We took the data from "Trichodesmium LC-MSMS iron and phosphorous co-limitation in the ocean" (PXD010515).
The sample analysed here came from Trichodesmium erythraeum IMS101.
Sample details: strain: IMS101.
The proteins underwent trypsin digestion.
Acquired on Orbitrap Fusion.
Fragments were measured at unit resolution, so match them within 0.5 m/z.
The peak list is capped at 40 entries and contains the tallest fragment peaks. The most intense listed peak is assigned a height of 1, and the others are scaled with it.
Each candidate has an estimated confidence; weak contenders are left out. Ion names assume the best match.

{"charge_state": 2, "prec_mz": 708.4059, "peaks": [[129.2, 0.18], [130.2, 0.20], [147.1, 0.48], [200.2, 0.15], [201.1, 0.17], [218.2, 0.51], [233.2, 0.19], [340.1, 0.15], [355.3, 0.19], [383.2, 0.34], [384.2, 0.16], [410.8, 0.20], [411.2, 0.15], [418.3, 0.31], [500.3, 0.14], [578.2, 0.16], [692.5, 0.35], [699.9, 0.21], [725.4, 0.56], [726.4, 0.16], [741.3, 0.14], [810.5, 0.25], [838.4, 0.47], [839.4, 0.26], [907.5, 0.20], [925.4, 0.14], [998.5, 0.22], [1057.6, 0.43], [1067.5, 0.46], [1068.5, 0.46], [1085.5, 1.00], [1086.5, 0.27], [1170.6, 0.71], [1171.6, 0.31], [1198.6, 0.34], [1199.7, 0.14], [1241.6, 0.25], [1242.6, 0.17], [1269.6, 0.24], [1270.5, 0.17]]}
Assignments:
* 147.1 = y1 +K
* 218.2 = y2 +A
* 578.2 = y5 +C[Carbamidomethyl]SI
* 383.2 = b3 +RLI
* 725.4 = b7
* 838.4 = b8 +I
* 998.5 = b9 +C[Carbamidomethyl]
* 1085.5 = b10 +S
* 1198.6 = b11 +I
* 1269.6 = b12 +A
* 201.1 = y2-NH3
* 1241.6 = y12-H2O
* 1067.5 = b10-H2O
* 1068.5 = b10-NH3
* 355.3 = a3
* 810.5 = a8
* 418.3 = y4 or y8^2
* 726.4 = b7+i
* 839.4 = b8+i
* 1086.5 = b10+i
* 1199.7 = b11+i
* 1270.5 = b12+i
Top hit: RLIPTGSIC[Carbamidomethyl]SIAK 99%
Modified residues: carbamidomethylation on C9
Elemental formula: C61H110N18O18S
Theoretical neutral mass: 1414.7966 Da
Backbone bonds with an ion: 7 of 12
Protein's organism: Trichodesmium erythraeum